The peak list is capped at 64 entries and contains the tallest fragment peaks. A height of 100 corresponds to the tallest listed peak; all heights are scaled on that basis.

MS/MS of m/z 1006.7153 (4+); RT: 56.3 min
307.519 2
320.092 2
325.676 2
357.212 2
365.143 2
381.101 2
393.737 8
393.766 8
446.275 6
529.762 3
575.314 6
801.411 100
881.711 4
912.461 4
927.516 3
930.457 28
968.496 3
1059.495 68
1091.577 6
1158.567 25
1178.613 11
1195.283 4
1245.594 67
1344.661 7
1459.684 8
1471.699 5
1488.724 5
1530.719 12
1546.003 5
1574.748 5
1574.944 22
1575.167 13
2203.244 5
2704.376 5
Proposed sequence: QLTVEKVEDESMVEQQDGDM[+15.9949]SVADVSVEEPEESIAR 0.85
Molecular formula: C164H267N43O70S2
Error: +5.6 ppm
Backbone bonds with an ion: 12 of 35
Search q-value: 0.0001
Protein: Putative p30 dbc protein (G4VSY1)
Protein positions: 359-394
Protein's organism: Schistosoma mansoni
Residues the ladder does not order: Q1-E8, D9-V13, E14-V22, P30-E31, S33-R36
Fragment matches:
mz,ion
446.275,y4
575.314,y5
801.411,y7
930.457,y8
1059.495,y9
1158.567,y10
1245.594,y11
1344.661,y12
1459.684,y13
1530.719,y14
927.516,b8
1488.724,b13
1471.699,b13-NH3
320.092,int(GDM[+15.9949])
357.212,int(VEK)

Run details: Organism: Schistosoma mansoni. Recorded for this sample: material: esophageal fragment; time: adult, 45 days after mouse infection. Proteins were proteolysed with trypsin.